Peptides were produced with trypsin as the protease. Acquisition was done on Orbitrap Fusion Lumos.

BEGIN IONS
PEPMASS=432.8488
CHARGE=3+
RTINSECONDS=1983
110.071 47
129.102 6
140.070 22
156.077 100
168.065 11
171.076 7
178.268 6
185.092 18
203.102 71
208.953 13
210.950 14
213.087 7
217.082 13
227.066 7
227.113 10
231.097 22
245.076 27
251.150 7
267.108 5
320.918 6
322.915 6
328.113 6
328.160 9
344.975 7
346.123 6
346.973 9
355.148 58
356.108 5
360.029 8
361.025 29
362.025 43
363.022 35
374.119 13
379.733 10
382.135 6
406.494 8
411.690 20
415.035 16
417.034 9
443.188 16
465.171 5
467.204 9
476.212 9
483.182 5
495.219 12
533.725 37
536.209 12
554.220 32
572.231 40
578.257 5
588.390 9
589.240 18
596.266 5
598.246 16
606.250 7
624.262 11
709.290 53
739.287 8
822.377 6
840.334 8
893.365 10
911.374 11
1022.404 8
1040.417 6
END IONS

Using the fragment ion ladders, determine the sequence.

The precursor ion (m/z 432.8488, charge 3+) has a neutral mass of 1295.525 Da.

Take water plus a proton (19.018) as the start and read the y series from the C-terminus:
y1 156.077: +137.059 = H
y2 227.113: +71.036 = A
y3 328.160: +101.047 = T
y4 443.188: +115.028 = D
y5 572.231: +129.043 = E
y6 709.290: +137.059 = H
y7 822.377: +113.087 = L/I
Spacing between the final y ion and MH+: 474.15 = an unassigned stretch

The b ions, taken from the N-terminus, build up from a proton (1.007):
b2 231.097: +230.090 = a gap that may be E + T, or M + V (this step gives no order)
b3 346.123: +115.026 = D

Joining the ladders at b 346.123 and y 822.377: 129.04 = E

The steps fix <230.090>DELHEDTAH, where a mass stands for residues that they leave open. Any L could be I.

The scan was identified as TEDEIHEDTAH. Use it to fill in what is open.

230.090: TE, 230.090 by calculation
Total: 1295.527 Da calculated, 1295.525 Da from the precursor.

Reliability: 0.99
Annotation:
ion	m/z
H immonium	110.07
y(1)	156.08
a(2)	203.10
b(2)-H2O	213.09
int DT	217.08
int ED-H2O	227.07
y(2)	227.11
b(2)	231.10
int ED	245.08
int IH	251.15
int HE	267.11
b(3)-H2O	328.11
y(3)	328.16
b(3)	346.12
y(6)++	355.15
int EDE-H2O	356.11
int EDE	374.12
int HED	382.14
y(7)++	411.69
y(4)	443.19
y(8)-H2O++	467.20
y(8)++	476.21
int HEDT	483.18
int DEIH	495.22
y(9)++	533.73
y(5)-H2O	554.22
y(5)	572.23
y(10)-H2O++	589.24
y(10)++	598.25
y(6)	709.29
y(7)	822.38